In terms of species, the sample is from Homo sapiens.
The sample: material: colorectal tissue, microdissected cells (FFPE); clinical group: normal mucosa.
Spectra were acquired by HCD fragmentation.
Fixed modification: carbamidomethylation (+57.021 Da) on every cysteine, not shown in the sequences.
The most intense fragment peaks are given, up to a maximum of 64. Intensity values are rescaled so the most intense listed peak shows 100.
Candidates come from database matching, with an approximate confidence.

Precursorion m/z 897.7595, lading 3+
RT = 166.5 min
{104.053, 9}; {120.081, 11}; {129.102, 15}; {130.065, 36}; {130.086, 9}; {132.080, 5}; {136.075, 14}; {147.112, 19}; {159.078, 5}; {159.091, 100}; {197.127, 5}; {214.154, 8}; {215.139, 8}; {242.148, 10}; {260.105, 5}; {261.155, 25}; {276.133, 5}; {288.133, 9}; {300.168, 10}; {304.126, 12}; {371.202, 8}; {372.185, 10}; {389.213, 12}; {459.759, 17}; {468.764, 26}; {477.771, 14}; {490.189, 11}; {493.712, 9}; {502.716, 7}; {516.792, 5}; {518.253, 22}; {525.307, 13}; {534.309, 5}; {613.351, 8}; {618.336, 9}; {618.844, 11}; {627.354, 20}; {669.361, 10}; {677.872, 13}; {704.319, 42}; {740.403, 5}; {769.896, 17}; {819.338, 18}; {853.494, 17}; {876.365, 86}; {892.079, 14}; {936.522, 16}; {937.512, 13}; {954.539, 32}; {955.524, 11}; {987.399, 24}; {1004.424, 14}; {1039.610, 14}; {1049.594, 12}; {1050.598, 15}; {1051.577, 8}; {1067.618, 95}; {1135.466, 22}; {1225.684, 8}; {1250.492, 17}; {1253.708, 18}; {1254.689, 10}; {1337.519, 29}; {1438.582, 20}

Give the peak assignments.
- y1 +K, 147.112
- y2 +N, 261.155
- y3 +Q, 389.213
- y4 +E, 518.253
- y6 +GE, 704.319
- y7 +D, 819.338
- y8 +G, 876.365
- y9 +Q, 1004.424
- y9 2+, 502.716
- y10 +M, 1135.466
- y11 +D, 1250.492
- y12 +S, 1337.519
- y13 +T, 1438.582
- b2 +QL, 242.148
- b6, 740.403
- b7 +L, 853.494
- b8 +T, 954.539
- b8 2+, 477.771
- b9 +L, 1067.618
- b9 2+, 534.309
- b10 +W, 1253.708
- b10 2+, 627.354
- b11 2+ +T, 677.872
- y1-H2O, 129.102
- y1-NH3, 130.086
- y3-H2O, 371.202
- y3-NH3, 372.185
- y9-NH3, 987.399
- y9-H2O 2+, 493.712
- b8-H2O, 936.522
- b8-NH3, 937.512
- b8-H2O 2+, 468.764
- b9-H2O, 1049.594
- b9-NH3, 1050.598
- b9-H2O 2+, 525.307
- b10-NH3 2+, 618.844
- b11-NH3 2+, 669.361
- b13-H2O 2+, 769.896
- a2, 214.154
- prec-NH3 3+, 892.079
- int. LT-H2O, 197.127
- int. LT, 215.139
- int. MQ, 260.105
- int. WT, 288.133
- int. LW, 300.168
- int. WTSD, 490.189
- immonium M, 104.053
- immonium W, 159.091

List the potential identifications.
QLLRDNLTLWTSDMQGDGEEQNK (confidence 0.99)

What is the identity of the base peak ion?
m/z: 159.091 | Ion: immonium W | Description: the immonium ion of tryptophan